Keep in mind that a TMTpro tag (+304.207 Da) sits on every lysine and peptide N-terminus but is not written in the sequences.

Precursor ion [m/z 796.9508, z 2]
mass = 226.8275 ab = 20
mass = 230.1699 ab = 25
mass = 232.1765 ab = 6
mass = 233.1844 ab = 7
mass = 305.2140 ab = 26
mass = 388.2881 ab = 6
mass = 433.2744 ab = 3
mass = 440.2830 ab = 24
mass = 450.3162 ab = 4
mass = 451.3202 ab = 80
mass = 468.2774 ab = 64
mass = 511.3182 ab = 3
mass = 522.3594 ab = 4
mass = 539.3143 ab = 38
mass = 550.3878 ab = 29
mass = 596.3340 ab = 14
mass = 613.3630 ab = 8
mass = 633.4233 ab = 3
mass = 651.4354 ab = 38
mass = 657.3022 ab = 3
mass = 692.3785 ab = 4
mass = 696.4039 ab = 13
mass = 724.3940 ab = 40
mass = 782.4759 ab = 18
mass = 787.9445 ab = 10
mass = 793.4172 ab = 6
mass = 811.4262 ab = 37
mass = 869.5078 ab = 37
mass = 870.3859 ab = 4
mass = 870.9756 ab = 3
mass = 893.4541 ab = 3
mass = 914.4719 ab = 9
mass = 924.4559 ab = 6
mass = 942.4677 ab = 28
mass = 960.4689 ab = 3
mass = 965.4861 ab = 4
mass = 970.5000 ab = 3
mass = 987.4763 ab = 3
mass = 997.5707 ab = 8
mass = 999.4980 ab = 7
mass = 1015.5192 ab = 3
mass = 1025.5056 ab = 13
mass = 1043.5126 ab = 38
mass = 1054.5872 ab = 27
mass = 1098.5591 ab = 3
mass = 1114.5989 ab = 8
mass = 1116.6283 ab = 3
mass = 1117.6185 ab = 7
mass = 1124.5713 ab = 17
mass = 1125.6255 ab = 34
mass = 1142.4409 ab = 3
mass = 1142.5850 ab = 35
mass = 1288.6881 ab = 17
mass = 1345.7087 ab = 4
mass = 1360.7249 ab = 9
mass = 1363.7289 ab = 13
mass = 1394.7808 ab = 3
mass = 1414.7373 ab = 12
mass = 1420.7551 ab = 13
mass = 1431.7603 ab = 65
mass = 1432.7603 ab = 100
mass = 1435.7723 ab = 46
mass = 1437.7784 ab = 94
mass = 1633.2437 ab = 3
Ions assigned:
y1	451.3202
y2	550.3878
y3	651.4354
y4	782.4759
y5	869.5078
y6	997.5707
y7	1054.5872
y8	1125.6255
b1	468.2774
b2	539.3143
b3	596.3340
b4	724.3940
b5	811.4262
b6	942.4677
b7	1043.5126
b8	1142.5850
y3-H2O	633.4233
b5-H2O	793.4172
b6-H2O	924.4559
b7-H2O	1025.5056
b8-H2O	1124.5713
a1	440.2830
a2	511.3182
a4	696.4039
a6	914.4719
a7	1015.5192
p-H2O 2+	787.9445
intact tag	305.2140
Candidates, best first:
1. YAGQSMTVK (99%)
Modifications: only the fixed ones; Formula: C58[13C]14H119N13[15N]4O20S; Bond coverage: 8 of 8; Species: Bdellovibrio bacteriovorus; Measured neutral mass: 1591.887 Da; Residues the ladder does not order: none

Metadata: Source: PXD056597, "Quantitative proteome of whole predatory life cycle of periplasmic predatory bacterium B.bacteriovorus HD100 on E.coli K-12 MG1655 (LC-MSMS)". Sample: Bdellovibrio bacteriovorus HD100. Sample conditions: strain: HD100 and K-12 MG1655; material: cell pellet; genotype: wild type; medium: Ca/HEPES buffer. Digest: trypsin. Spectra were acquired on Orbitrap Fusion Lumos.